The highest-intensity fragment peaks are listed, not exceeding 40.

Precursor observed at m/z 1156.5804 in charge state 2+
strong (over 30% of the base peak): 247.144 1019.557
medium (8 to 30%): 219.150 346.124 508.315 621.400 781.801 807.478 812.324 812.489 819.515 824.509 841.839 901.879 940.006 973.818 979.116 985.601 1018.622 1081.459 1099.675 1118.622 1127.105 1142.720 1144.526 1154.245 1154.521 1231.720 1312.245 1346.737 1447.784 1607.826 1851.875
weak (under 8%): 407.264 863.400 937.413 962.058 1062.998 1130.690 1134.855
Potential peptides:
1) VFITDEC[+57.0215]TDIVPDWLTFLK 0.99
Elemental formula: C108H162N22O32S
Intensity explained: 61%
Cleavages seen: 12 of 18
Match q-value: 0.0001
Stretches of unproven order: V1-F2, I3-T4, D5-E6, P12-D13, F17-K19
Annotated peaks: 407.264: y3 | 508.315: y4 | 621.400: y5 | 807.478: y6 | 1019.557: y8 | 1118.622: y9 | 1231.720: y10 | 1346.737: y11 | 1447.784: y12 | 1607.826: y13 | 1851.875: y15 | 247.144: b2 | 1081.459: b9 | 219.150: a2 | 346.124: internal TDE

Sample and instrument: The sample material stems from Giardia lamblia ATCC 50803. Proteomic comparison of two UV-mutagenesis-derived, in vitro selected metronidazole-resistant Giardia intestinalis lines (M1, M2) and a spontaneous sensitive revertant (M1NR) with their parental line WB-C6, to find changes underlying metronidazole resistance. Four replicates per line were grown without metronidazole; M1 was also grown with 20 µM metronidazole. The sample: material: trophozoite cells; medium: TYI-S-33; strain: WB-C6; genotype: parental, metronidazole sensitive. Proteins were proteolysed with trypsin. The fragmentation method was HCD, and the measurements were made on Q Exactive Plus.